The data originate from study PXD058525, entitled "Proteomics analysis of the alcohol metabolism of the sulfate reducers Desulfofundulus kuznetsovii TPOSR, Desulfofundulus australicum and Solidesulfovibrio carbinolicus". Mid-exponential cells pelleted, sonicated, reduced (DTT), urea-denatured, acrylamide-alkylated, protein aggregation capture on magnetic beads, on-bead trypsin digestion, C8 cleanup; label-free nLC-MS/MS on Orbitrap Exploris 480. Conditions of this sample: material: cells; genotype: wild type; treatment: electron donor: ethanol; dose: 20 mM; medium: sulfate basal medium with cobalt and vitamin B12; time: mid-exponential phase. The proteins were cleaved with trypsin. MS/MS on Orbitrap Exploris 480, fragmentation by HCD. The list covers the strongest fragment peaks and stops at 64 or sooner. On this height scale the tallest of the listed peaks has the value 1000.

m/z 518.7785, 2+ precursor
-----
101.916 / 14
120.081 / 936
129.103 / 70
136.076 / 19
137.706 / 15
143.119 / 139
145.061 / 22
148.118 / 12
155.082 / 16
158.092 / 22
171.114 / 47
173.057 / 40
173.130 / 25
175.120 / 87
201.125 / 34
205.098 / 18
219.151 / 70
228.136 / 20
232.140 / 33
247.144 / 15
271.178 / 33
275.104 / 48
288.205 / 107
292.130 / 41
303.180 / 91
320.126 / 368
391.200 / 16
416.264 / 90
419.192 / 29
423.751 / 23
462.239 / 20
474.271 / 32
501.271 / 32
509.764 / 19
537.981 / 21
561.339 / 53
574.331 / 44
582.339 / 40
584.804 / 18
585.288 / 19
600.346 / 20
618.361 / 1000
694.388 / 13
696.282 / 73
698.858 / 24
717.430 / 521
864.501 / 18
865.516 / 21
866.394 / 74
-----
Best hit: DGFVTTLAGR 0.99
Modified residues: none
Calculated mass: 1035.5349 Da
Precursor error: +7.3 ppm
Explained intensity: 77%
Cleavages seen: 7 of 9
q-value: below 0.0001
Protein: DNA polymerase I (polA, A0A4P6HPB9)
Position in protein: 772-781
Neutral mass: 1035.542 Da
Residues whose order the peaks leave open: D1-G2
Assignments: 175.12 (y1 +R), 232.14 (y2 +G), 303.18 (y3 +A), 416.26 (y4 +L), 618.36 (y6 +TT), 717.43 (y7 +V), 864.50 (y8 +F), 173.06 (b2 +DG), 320.13 (b3 +F), 419.19 (b4 +V), 158.09 (y1-NH3), 600.35 (y6-H2O), 423.75 (y8-H2O++), 145.06 (a2), 292.13 (a3), 391.20 (a4), 173.13 (int(VT-CO)), 201.13 (int(VT)), 205.10 (int(GF)), 219.15 (int(FV-CO)), 247.14 (int(FV)), 120.08 (immonium F)